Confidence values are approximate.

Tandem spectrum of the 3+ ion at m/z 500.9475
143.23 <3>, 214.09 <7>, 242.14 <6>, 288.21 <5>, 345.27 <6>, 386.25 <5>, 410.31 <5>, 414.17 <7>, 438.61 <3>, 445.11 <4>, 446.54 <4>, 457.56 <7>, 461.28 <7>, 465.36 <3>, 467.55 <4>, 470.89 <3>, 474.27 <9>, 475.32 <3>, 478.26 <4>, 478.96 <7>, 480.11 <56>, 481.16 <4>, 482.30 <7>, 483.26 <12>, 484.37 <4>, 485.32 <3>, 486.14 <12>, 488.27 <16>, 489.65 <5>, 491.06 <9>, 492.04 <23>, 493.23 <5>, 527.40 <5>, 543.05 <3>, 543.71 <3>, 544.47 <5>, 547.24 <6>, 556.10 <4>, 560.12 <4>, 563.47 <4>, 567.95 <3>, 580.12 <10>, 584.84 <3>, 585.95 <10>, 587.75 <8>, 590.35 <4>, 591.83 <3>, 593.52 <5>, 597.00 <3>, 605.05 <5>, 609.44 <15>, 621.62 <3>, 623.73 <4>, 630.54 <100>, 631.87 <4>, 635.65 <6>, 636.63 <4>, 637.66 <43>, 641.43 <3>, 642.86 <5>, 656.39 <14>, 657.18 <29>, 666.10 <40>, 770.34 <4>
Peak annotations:
y10++	580.12
y11++	630.54
y12++	666.10
b2+	242.14
b4+	414.17
b5+	527.40
y12-H2O++ or y12-NH3++	657.18
Candidate peptides:
1) [Carbamidomethyl]-LATALQKLEEAEK (highly likely, 85%)
Modified residues: carbamidomethylation on the N-terminus; Precursor error: +0.8 ppm; Share of listed intensity explained: 32%; Neutral mass: 1499.821 Da

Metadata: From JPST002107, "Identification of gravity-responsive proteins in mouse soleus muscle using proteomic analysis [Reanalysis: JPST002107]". The sample comes from Mus musculus. Proteomic study of mouse soleus muscle under altered gravity (spaceflight, hypergravity and hindlimb unloading) to find gravity-responsive proteins linked to muscle and bone loss. Muscles from male C57BL/6J mice were analysed against matched controls, and soluble and insoluble protein fractions appear to have been measured separately. Experimental condition: strain: C57BL/6J; material: soleus muscle; treatment: hindlimb unloading. Proteins were proteolysed with trypsin. Instrument = LTQ Orbitrap Elite. The fragment scans are low resolution (about ±0.5 m/z).